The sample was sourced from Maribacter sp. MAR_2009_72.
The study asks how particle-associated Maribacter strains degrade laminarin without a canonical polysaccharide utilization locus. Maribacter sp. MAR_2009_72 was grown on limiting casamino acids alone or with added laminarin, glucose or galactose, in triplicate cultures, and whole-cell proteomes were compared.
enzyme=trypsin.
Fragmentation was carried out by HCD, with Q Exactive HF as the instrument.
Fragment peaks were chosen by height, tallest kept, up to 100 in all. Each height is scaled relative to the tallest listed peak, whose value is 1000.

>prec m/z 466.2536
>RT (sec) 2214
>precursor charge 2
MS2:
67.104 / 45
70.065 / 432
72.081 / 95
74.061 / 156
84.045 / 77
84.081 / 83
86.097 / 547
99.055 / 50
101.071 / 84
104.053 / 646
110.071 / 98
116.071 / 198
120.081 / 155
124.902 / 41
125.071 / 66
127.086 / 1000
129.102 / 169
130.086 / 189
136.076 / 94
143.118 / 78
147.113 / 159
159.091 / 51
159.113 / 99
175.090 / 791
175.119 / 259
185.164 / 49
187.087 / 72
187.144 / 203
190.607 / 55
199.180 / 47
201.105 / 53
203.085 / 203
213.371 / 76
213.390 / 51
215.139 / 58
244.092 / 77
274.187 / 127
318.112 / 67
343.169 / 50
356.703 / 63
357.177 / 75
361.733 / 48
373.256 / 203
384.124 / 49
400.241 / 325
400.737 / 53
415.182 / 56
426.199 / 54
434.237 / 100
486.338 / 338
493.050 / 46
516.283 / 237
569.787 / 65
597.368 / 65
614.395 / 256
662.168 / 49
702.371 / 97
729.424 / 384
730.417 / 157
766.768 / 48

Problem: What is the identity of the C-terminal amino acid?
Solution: Arginine [R].

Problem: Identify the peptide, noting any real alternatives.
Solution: AMDQLVVR, confident

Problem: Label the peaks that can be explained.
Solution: 72.08 [immonium V], 84.05 [immonium Q-17], 86.10 [immonium L/I], 101.07 [immonium Q], 104.05 [immonium M], 175.09 [a2], 175.12 [y1], 203.09 [b2], 244.09 [int. DQ], 274.19 [y2], 318.11 [b3], 356.70 [y6-17(2+)], 357.18 [int. DQL], 373.26 [y3], 486.34 [y4], 597.37 [y5-17], 614.40 [y5], 729.42 [y6]

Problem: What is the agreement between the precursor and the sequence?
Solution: The m/z should be 466.2551 in theory, so the error is -3.3 ppm.

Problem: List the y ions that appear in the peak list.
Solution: y1, y2, y3, y4, y5 and y6.

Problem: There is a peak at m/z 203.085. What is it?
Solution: m/z 203.085 is assigned as b2, that is, the first 2 residues (AM), charge 1+.